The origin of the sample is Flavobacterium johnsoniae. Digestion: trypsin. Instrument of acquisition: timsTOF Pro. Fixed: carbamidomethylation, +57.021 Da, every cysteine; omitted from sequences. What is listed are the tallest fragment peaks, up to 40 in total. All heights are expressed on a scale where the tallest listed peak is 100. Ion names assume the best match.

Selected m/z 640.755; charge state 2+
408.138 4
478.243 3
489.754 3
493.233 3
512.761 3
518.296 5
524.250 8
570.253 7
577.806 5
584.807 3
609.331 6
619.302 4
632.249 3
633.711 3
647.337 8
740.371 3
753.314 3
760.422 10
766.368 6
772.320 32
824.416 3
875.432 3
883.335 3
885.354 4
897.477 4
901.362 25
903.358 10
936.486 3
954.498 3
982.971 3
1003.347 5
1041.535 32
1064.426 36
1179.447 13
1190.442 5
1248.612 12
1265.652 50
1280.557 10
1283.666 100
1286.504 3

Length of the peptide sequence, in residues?
Length: 10 residues.

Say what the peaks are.
570.25 is y4; 772.32 is y6; 901.36 is y7; 1064.43 is y8; 1179.45 is y9; 1003.35 is b8; 883.34 is y7-18; 632.25 is precursor-17^2+; 408.14 is int. DYE

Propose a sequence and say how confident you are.
TDYESDEYMK (confidence 0.99)

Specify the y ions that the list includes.
y4, y6, y7, y8 and y9.